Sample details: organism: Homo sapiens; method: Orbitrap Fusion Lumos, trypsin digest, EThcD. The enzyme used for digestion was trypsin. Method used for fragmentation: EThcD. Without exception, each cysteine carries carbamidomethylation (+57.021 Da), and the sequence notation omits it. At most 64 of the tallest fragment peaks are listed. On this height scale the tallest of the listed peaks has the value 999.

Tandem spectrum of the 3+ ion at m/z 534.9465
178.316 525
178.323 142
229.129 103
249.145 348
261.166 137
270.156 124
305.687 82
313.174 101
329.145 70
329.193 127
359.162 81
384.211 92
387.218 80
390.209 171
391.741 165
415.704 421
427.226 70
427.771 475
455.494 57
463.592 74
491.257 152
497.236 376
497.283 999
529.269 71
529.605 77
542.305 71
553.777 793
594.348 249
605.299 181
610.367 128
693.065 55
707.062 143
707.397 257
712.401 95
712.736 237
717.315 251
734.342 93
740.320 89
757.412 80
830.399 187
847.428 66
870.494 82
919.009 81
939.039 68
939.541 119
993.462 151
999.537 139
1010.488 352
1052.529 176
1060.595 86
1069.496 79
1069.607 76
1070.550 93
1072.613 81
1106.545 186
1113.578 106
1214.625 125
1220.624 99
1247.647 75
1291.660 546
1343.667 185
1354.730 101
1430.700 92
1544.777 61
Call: RSETNEIYIPAGPR
Certainty: confident, 99%
Chemical formula: C69H111N21O23 | Monoisotopic mass: 1601.8162 Da | Matched intensity: 66% | Observed mass: 1601.818 Da | Order not shown by the fragments: G12-R14
Fragment assignments: y3 329.193, y5 497.283, y5++ 249.145, y6 610.367, y6++ 305.687, y7++ 387.218, z3 313.174, z4 384.211, z6 594.348, z7 757.412, z8 870.494, z9 999.537, z10 1113.578, z11 1214.625, z12 1343.667, z13 1430.700, b6 717.315, b6++ 359.162, b7 830.399, b7++ 415.704, b8 993.462, b8++ 497.236, b9 1106.545, b9++ 553.777, c2 261.166, c3 390.209, c4 491.257, c5 605.299, c6 734.342, c7 847.428, c8 1010.488, c10 1220.624, c11 1291.660, precursor-NH3+++ 529.269, precursor-NH3+++ M+1 529.605